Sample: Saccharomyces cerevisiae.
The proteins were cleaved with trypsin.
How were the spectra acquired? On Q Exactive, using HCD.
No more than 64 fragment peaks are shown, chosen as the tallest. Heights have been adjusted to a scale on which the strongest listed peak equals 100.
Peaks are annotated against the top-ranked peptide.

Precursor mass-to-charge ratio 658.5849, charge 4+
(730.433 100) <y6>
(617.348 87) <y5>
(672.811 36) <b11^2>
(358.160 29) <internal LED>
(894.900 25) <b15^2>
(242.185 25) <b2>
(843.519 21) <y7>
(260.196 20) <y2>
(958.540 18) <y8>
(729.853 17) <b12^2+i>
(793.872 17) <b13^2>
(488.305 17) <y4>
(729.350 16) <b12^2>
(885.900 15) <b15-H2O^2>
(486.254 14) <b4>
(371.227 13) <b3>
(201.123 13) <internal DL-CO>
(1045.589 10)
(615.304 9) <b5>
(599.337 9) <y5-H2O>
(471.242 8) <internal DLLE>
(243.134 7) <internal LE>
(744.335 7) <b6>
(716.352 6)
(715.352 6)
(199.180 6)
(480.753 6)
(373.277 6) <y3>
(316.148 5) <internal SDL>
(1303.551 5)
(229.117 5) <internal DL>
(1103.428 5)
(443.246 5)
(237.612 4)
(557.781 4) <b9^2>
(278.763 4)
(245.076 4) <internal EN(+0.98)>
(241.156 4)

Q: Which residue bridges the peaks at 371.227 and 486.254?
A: The gap is 115.027, which matches asparagine (N) with deamidation, residue mass 115.027.

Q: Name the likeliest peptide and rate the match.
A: LKEN(+0.98)EEKLEDDLESDLLEDIIK
P(correct): 0.98